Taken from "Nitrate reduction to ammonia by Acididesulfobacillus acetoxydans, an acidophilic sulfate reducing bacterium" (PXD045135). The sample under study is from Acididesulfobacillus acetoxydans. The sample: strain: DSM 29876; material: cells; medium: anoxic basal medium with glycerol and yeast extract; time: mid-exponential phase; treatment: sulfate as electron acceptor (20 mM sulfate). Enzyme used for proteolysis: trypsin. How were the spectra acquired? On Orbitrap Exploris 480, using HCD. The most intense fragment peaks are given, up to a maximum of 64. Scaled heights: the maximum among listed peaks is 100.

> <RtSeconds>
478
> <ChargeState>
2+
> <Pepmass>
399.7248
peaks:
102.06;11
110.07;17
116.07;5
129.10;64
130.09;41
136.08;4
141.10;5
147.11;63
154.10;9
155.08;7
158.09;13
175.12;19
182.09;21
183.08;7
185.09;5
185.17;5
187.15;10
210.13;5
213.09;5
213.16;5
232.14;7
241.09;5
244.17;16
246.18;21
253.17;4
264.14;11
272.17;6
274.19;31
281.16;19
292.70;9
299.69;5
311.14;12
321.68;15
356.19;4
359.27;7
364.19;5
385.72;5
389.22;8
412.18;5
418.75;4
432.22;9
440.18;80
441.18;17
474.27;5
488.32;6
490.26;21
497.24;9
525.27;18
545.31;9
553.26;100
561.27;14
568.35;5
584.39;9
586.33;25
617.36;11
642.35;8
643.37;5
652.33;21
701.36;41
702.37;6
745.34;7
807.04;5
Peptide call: QAE(-18.01)ELVK (confidence 0.75) / QAEE(-18.01)LVK (confidence 0.10)
Species: Acididesulfobacillus acetoxydans | Measured neutral mass: 797.435 Da
Marked peaks, assuming the first: {"b5": 553.26, "b4": 440.18, "y1-H2O": 129.10, "y1": 147.11, "y1-NH3": 130.09, "b2-H2O": 182.09, "y2": 246.18, "b6": 652.33, "a5": 525.27, "b3": 311.14, "imm(E)": 102.06, "b2-NH3": 183.08, "y3": 359.27, "y4": 488.32, "a4": 412.18}